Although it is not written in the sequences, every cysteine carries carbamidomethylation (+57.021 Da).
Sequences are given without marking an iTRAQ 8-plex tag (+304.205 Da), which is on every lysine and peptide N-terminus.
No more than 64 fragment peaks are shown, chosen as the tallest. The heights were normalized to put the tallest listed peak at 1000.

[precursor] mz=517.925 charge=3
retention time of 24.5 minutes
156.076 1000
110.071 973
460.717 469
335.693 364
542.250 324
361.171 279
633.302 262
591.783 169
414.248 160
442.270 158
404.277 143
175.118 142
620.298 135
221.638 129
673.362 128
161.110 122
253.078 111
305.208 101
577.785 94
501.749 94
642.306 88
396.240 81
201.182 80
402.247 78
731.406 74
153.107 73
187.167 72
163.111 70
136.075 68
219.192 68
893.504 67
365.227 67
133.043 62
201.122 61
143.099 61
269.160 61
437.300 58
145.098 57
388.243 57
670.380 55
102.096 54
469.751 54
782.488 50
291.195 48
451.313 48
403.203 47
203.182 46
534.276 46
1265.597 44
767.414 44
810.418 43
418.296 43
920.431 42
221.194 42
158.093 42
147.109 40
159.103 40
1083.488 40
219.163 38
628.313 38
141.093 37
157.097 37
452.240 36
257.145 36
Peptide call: NDRDDYVTIH
Confidence: confident, 99%
Modified residues: only the fixed ones
Bond coverage: 7 of 9
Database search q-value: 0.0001
From protein: Metalloendopeptidase (C7M84_020532, A0A3R7QAF3)
Position in protein: 166-175
Precursor neutral mass: 1550.753 Da
Termini: one end was not made by the enzyme
Stretches of unproven order: N1-D2, R3-D4
Peaks accounted for:
156.076  y1+
110.071  H immonium
460.717  b5++
542.250  b6++
633.302  b8-H2O++
591.783  b7++
673.362  b3-NH3+
305.208  cleaved tag
642.306  b8++
136.075  Y immonium
201.122  internal VT
269.160  y2+
403.203  b4++
534.276  b2+
1265.597  b8-H2O+
920.431  b5+
1083.488  b6+

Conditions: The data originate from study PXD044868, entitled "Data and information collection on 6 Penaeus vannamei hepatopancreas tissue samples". The specimen is from Penaeus vannamei. Recorded for this sample: material: hepatopancreas; treatment: white spot syndrome virus infection; time: 12 h post infection. Peptides were produced with trypsin as the protease. For these measurements the instrument was Q Exactive HF.